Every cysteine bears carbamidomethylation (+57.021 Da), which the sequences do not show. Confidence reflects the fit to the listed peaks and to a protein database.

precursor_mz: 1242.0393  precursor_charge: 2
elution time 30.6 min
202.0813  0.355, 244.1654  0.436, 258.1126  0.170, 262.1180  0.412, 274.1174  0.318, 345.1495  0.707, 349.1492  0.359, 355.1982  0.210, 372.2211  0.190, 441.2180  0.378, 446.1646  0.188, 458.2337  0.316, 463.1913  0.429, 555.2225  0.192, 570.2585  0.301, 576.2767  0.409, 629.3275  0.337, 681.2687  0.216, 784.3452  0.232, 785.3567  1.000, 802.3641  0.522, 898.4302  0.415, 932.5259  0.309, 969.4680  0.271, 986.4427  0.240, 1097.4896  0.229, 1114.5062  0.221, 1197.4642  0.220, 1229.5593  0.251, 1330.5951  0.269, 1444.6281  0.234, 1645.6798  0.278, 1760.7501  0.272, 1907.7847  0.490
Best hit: SNFNIFDSNNTDQNNEQEQPK [very high, 99%]
Chemical formula: C102H151N31O42; Theoretical neutral mass: 2482.0633 Da; Precursor mass error: +0.3 ppm; Share of listed intensity explained: 51%; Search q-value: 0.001; Peptide ends: one end was not made by the enzyme
Annotation:
y(2)	244.1654
y(3)	372.2211
y(5)	629.3275
y(8)	986.4427
y(9)	1114.5062
y(10)	1229.5593
y(11)	1330.5951
y(12)	1444.6281
y(14)	1645.6798
y(15)	1760.7501
y(16)	1907.7847
b(2)	202.0813
b(3)	349.1492
b(4)	463.1913
b(5)	576.2767
y(3)-NH3	355.1982
y(9)-NH3	1097.4896
b(4)-NH3	446.1646
internal NF	262.1180

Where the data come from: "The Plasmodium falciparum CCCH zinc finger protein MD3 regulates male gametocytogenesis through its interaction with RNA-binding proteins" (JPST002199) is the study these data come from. Experimental condition: organism: Plasmodium falciparum. Enzymatic digestion was performed using trypsin. The method of fragmentation was HCD.